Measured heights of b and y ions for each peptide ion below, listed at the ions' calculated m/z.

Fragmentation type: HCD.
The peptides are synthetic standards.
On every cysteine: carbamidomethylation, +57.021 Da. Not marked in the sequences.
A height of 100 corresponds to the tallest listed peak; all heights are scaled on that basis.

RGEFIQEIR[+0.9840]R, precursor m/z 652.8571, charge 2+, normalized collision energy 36
175.119 100 y1
214.130 2 b2
302.166 1 b5²⁺
332.204 1 y2
343.172 10 b3
366.195 4 b6²⁺
430.717 5 b7²⁺
445.288 8 y3
490.241 8 b4
574.331 2 y4
603.325 14 b5
702.389 3 y5
731.383 15 b6
860.426 45 b7
962.542 3 y7
973.510 16 b8
1091.584 1 y8
1130.595 3 b9
1148.606 5 y9

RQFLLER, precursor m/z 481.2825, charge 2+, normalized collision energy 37
175.119 100 y1
273.163 1 b4²⁺
285.167 6 b2
304.162 6 y2
394.227 3 b6²⁺
417.246 7 y3
432.235 19 b3
530.330 11 y4
545.319 33 b4
658.404 27 b5
677.398 29 y5
787.446 32 b6
805.457 28 y6

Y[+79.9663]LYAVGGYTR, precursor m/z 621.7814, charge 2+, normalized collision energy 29
175.119 10 y1
276.167 4 y2
326.674 1 y6²⁺
357.121 40 b2
443.725 2 y8²⁺
496.251 8 y4
520.184 36 b3
553.273 100 y5
591.221 19 b4
652.341 57 y6
690.290 3 b5
723.378 69 y7
886.442 53 y8

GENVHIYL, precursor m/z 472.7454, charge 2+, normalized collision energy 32
132.102 100 y1
187.071 90 b2
269.124 4 b5²⁺
295.165 42 y2
301.114 19 b3
400.183 12 b4
537.242 87 b5
545.308 36 y4
644.377 6 y5
650.326 79 b6
758.420 27 y6
813.389 22 b7

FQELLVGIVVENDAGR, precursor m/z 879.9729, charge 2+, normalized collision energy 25
175.119 1 y1
232.140 2 y2
276.134 19 b2
303.178 4 y3
405.177 20 b3
418.204 3 y4
518.261 23 b4
532.247 7 y5
631.345 23 b5
661.290 16 y6
730.413 24 b6
742.409 3 y14²⁺
760.358 25 y7
787.435 11 b7
859.427 44 y8
900.519 12 b8
972.511 15 y9
999.587 6 b9
1029.532 100 y10
1098.656 2 b10
1128.601 45 y11
1241.685 18 y12
1354.769 6 y13
1483.812 6 y14

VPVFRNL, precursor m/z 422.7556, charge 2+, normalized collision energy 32
132.102 3 y1
197.128 22 b2
246.145 1 y2
373.221 60 y6²⁺
402.246 6 y3
549.314 100 y4
648.383 90 y5
745.436 52 y6

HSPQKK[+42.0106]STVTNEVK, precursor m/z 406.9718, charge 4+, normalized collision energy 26
147.113 18 y1
225.098 27 b2
246.181 22 y2
295.661 12 y5²⁺
312.835 2 b8³⁺
374.709 22 b6²⁺
375.224 14 y3
379.540 15 b10³⁺
418.225 12 b7²⁺
450.210 11 b4
468.749 39 b8²⁺
489.267 51 y4
518.283 9 b9²⁺
578.305 2 b5
590.314 100 y5
689.383 9 y6

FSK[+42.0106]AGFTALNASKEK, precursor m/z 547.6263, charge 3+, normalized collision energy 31
147.113 15 y1
235.108 7 b2
276.155 9 y2
338.685 11 y6²⁺
391.198 5 b7²⁺
395.227 12 y7²⁺
404.250 5 y3
405.213 14 b3
430.745 12 y8²⁺
476.250 6 b4
481.269 11 y9²⁺
491.282 19 y4
533.272 5 b5
562.320 34 y5
583.314 26 y11²⁺
618.833 45 y12²⁺
676.362 100 y6
680.340 14 b6
703.886 47 y13²⁺
747.402 42 y14²⁺
781.388 12 b7
789.446 56 y7
852.425 18 b8
860.484 36 y8
961.531 33 y9
1108.600 6 y10
1165.621 27 y11
1236.658 19 y12

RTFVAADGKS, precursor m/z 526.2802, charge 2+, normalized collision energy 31
106.050 2 y1
234.145 13 y2
291.166 31 y3
405.224 6 b3
406.193 6 y4
473.759 5 b9²⁺
477.230 2 y5
504.293 25 b4
548.267 3 y6
575.330 29 b5
646.367 38 b6
761.394 100 b7
818.416 81 b8
895.452 3 y9
946.510 4 b9